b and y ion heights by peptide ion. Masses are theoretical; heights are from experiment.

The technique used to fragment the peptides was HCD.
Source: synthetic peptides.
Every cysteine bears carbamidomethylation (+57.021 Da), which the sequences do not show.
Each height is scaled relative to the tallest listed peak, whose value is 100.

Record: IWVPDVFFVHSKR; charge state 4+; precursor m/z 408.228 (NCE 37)
175.119; 37 y1
264.156; 62 y4^2
300.171; 100 b2
303.214; 8 y2
313.690; 22 y5^2
387.224; 26 y6^2
390.246; 56 y3
399.239; 23 b3
460.759; 14 y7^2
496.292; 4 b4
527.305; 86 y4
611.319; 3 b5
626.373; 48 y5
710.387; 2 b6
773.442; 18 y6
920.510; 6 y7
1019.578; 1 y8
1134.605; 2 y9

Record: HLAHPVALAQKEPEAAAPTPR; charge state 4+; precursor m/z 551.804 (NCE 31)
175.119; 6 y1
230.127; 6 b4^2
235.640; 31 y4^2
251.150; 17 b2
271.158; 6 y5^2
272.172; 10 y2
278.653; 9 b5^2
322.187; 12 b3
328.187; 36 b6^2
363.706; 47 b7^2
373.219; 5 y3
420.248; 21 b8^2
432.579; 24 b12^3
455.243; 50 y9^2
459.246; 55 b4
464.930; 4 b13^3
470.272; 100 y4
507.944; 8 b14^3
519.796; 22 b10^2
531.623; 17 b15^3
541.309; 36 y5
555.302; 19 b16^3
556.299; 4 b5
578.981; 8 b17^3
582.656; 7 y17^3
612.346; 27 y6
647.841; 5 y12^2
648.365; 24 b12^2
655.367; 5 b6
683.383; 41 y7
726.405; 7 b7
739.902; 13 y14^2
775.420; 58 y15^2
812.426; 8 y8
832.449; 6 b16^2
839.489; 5 b8
867.968; 5 b17^2
873.481; 8 y17^2
909.479; 56 y9
1038.521; 14 y10
1166.616; 4 y11

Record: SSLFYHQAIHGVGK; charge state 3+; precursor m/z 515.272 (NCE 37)
147.113; 24 y1
175.071; 53 b2
204.134; 100 y2
249.145; 16 y5^2
288.155; 14 b3
303.203; 23 y3
305.687; 2 y6^2
360.224; 86 y4
435.224; 6 b4
473.764; 95 y9^2
497.283; 80 y5
555.296; 35 y10^2
610.367; 25 y6
628.830; 31 y11^2
681.404; 58 y7
685.372; 14 y12^2
728.888; 4 y13^2
735.346; 3 b6
809.463; 49 y8
863.405; 5 b7
934.442; 4 b8
946.522; 33 y9
1047.526; 3 b9
1109.585; 10 y10

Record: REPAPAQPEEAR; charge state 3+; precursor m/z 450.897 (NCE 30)
175.119; 6 y1
227.624; 3 b4^2
246.156; 6 y2
276.150; 19 b5^2
286.151; 4 b2
301.151; 23 y5^2
311.669; 6 b6^2
375.199; 11 y3
383.204; 3 b3
454.241; 85 b4
504.241; 12 y4
551.294; 1 b5
601.294; 100 y5
622.331; 40 b6
729.353; 3 y6
750.389; 13 b7
800.390; 3 y7

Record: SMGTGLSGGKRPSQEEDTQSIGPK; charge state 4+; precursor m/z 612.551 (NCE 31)
147.113; 2 y1
219.080; 9 b2
244.166; 4 y2
276.101; 1 b3
301.187; 12 y3
414.271; 1 y4
501.303; 3 y5
629.362; 1 y6
634.317; 5 y18^3
672.012; 2 y19^3
691.019; 11 y20^3
708.336; 1 y13^2
724.701; 7 y21^3
730.409; 3 y7
735.346; 1 b22^3
743.708; 100 y22^3
786.387; 2 y14^2
787.389; 7 y23^3
845.436; 3 y8
878.945; 2 y16^2
907.456; 8 y17^2
950.972; 17 y18^2
974.479; 1 y9
1007.514; 2 y19^2
1036.024; 3 y20^2

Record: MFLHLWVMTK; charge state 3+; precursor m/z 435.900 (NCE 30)
147.113; 43 y1
248.160; 40 y2
379.201; 46 y3
457.749; 100 y7^2
478.269; 32 y4
514.292; 11 y8^2
587.826; 37 y9^2
664.349; 55 y5
777.433; 47 y6
914.492; 14 y7